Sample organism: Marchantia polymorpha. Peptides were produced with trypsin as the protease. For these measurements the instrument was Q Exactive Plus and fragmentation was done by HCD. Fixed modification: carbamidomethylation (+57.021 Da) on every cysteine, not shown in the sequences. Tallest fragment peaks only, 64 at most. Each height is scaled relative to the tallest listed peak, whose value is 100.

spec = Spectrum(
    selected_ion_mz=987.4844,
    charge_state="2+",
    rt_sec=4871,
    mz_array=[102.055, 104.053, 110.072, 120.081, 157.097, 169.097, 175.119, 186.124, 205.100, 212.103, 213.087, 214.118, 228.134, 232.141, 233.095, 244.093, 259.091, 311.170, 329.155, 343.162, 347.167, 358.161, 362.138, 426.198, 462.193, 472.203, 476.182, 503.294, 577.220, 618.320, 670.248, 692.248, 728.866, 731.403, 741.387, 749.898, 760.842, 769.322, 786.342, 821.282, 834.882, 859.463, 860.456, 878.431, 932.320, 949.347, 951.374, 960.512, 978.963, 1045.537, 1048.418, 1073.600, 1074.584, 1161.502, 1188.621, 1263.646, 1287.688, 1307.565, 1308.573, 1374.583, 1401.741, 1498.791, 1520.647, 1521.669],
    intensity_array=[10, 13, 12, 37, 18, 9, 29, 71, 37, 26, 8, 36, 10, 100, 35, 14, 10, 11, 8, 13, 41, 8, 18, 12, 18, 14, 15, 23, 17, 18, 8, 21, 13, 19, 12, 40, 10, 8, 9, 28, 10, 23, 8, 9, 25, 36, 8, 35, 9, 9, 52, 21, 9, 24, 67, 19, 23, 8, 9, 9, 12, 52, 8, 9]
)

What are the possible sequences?
TMENPNVDLTQLDNTIR 99%

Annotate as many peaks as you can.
{"y1": 175.119, "y4": 503.294, "y5": 618.320, "y6": 731.403, "y7": 859.463, "y8": 960.512, "y9": 1073.600, "y10": 1188.621, "y11": 1287.688, "y12": 1401.741, "y13": 1498.791, "y13^2+": 749.898, "b2": 233.095, "b3": 362.138, "b4": 476.182, "b7": 786.342, "y13-17^2+": 741.387, "b6-17": 670.248, "b7-17": 769.322, "a2": 205.100, "p-17^2+": 978.963, "int. PNV": 311.170, "int. LDN": 343.162, "int. PNVD": 426.198, "Imm-E": 102.055, "Imm-M": 104.053}

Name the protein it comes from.
Exocyst complex component SEC5 (Mp_4g01630, A0AAF6B586), residues 405 to 421 (not unique: other genes encoding it, 1).

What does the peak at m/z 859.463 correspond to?
The ion y7 accounts for m/z 859.463: the last 7 residues (QLDNTIR), charge 1+.

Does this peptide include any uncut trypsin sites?
No site was missed.